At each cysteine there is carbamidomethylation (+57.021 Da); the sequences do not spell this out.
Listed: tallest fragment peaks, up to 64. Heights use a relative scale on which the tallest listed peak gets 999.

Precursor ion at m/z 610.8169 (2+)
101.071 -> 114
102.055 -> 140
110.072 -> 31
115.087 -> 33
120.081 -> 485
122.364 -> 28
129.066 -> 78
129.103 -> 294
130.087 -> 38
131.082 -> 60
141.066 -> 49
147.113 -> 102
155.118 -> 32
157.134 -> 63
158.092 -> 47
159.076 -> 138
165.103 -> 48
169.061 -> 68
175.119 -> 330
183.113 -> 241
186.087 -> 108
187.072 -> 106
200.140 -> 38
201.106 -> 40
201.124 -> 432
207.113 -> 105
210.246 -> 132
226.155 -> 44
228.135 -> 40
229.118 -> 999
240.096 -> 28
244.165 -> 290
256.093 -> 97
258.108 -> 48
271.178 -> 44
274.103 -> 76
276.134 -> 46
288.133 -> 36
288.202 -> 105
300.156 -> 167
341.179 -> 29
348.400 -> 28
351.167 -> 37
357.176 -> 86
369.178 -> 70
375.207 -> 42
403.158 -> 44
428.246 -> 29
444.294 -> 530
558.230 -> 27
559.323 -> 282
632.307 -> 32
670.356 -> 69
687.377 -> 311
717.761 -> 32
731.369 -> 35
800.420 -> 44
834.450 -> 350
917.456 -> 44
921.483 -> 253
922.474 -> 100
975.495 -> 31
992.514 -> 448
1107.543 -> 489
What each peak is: 101.071 [imm(Q)], 120.081 [imm(F)], 131.082 [int(AS-CO)], 141.066 [int(AS-H2O)], 158.092 [y1-NH3+], 159.076 [int(AS)], 175.119 [y1+], 187.072 [int(DA)], 201.124 [a2+], 229.118 [b2+], 256.093 [int(DAS-H2O)], 271.178 [y2-NH3+], 274.103 [int(DAS)], 276.134 [int(FQ)], 288.202 [y2+], 300.156 [b3+], 369.178 [b4-H2O+], 444.294 [y4+], 559.323 [y5+], 670.356 [y6-NH3+], 687.377 [y6+], 834.450 [y7+], 921.483 [y8+], 975.495 [y9-NH3+], 992.514 [y9+], 1107.543 [y10+]
What it could be: {"IDASFQDGVLR": "99%"}
Modifications: none; Formula: C53H85N15O18; Cleavages seen: 9 of 10; Source protein: Hsp20/alpha crystallin family protein (ibpA3, Q0KA57); Measured neutral mass: 1219.619 Da; Residues the ladder does not order: G8-V9

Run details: The sample comes from Cupriavidus necator H16. Recorded for this sample: strain: Re2058/pCB113 (derived from H16); material: promoter pull-down eluate from crude protein extract; medium: mineral salts medium with canola oil and urea; treatment: promoter DNA pull-down. Digestion protease: trypsin. The data come from Q Exactive HF. Fragments with a clear isotope pattern were recalculated as singly charged ions.